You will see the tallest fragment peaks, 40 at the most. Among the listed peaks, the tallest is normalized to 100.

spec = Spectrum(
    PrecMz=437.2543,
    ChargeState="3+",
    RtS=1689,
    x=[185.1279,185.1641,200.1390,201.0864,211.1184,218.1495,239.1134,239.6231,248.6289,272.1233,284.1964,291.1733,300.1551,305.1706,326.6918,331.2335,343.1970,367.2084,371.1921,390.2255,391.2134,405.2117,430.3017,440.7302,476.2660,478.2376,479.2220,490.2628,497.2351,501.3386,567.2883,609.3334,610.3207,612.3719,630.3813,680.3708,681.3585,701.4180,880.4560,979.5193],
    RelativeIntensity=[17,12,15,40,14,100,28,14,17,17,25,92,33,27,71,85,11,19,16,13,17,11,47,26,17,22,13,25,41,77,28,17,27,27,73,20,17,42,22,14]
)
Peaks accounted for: 185.1279 [LA internal], 200.1390 [y2-H2O], 201.0864 [AE internal], 218.1495 [y2], 239.1134 [b2-H2O], 239.6231 [b4-H2O++], 248.6289 [b4++], 272.1233 [AEA internal], 284.1964 [AVI internal], 300.1551 [EAV internal], 305.1706 [b5++], 331.2335 [y3], 367.2084 [b3-H2O], 371.1921 [AEAV internal], 405.2117 [b7++], 430.3017 [y4], 440.7302 [b8++], 478.2376 [b4-H2O], 479.2220 [b4-NH3], 490.2628 [b9++], 501.3386 [y5], 609.3334 [b5], 612.3719 [y6-H2O], 630.3813 [y6], 680.3708 [b6], 701.4180 [y7], 880.4560 [b8], 979.5193 [b9]
Ranking:
1) QQKE(-18.01)LAEAVIAK	high, 85%
Calculated monoisotopic mass: 1308.7402 Da | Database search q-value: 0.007 | Protein: ATP synthase subunit 4 (CTHT_0003360, G0RZL3) | Residues: 204-215 | Taxon: Chaetomium thermophilum | Measured neutral mass: 1308.741 Da | Residues the ladder does not order: Q1-E4, A11-K12

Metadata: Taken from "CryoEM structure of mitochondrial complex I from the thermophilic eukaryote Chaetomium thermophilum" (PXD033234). Source species: Thermochaetoides thermophila. Conditions of this sample: material: purified mitochondrial complex I. The protease used was trypsin. Instrument used: Orbitrap Fusion Lumos. Fragmentation used: HCD.